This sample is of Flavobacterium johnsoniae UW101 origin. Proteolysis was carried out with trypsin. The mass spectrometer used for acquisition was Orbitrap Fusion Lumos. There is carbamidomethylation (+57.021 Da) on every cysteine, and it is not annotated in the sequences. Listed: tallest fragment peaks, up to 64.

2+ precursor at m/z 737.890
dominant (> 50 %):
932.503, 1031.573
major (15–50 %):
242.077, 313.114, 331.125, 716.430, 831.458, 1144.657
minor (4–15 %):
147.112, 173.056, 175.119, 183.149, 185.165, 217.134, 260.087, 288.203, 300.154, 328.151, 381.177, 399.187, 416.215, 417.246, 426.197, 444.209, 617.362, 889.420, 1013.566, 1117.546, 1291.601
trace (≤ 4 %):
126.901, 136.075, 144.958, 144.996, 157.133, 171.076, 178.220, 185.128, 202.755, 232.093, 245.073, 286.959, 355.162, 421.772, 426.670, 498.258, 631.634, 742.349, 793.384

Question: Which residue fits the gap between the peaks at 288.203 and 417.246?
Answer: The spacing comes out at 129.043. That corresponds to glutamate (E), residue mass 129.043.

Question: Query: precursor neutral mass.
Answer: 1473.765 Da, the result of (m/z minus 1.00728) times 2.

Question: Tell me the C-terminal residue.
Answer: Arginine (R)

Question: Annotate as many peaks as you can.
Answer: 175.119: y1 | 288.203: y2 | 417.246: y3 | 617.362: y5 | 716.430: y6 | 831.458: y7 | 932.503: y8 | 1031.573: y9 | 1144.657: y10 | 173.056: b2 | 260.087: b3 | 331.125: b4 | 444.209: b5 | 1013.566: y9-H2O | 242.077: b3-H2O | 313.114: b4-H2O | 426.197: b5-H2O | 232.093: a3 | 416.215: a5 | 157.133: internal-AL-CO | 185.128: internal-AL

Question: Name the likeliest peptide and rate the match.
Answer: N[Deamidated]GSALVTDVTVELR [firm]

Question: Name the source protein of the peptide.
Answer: Chitinase ChiA (chiA, A5FB63), residues 479 to 492.